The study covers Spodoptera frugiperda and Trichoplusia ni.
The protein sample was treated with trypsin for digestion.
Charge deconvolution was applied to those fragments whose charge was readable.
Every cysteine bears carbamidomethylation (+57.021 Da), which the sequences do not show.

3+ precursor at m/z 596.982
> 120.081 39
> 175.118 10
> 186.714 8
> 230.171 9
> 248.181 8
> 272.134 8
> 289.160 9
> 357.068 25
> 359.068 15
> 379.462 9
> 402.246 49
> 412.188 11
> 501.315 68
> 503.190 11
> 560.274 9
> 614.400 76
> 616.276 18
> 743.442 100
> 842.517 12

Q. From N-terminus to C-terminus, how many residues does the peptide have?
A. 15 residues in total.

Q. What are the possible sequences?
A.
1. IDNCLPSFVELVLNR 99%

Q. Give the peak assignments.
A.
120.081: F immonium
175.118: y1
272.134: y2-NH3
289.160: y2
402.246: y3
501.315: y4
503.190: b4
560.274: internal PSFVE
614.400: y5
616.276: b5
743.442: y6
842.517: y7

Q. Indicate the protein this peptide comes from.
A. Importin-7 isoform X1 (LOC118279335, A0A9R0DII1, Spodoptera frugiperda), residues 752 to 766 (shared; other genes: 2).

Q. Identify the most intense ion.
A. m/z: 743.442 | Ion: y6 | Description: the last 6 residues (ELVLNR), charge 1+

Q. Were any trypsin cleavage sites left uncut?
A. Count: 0.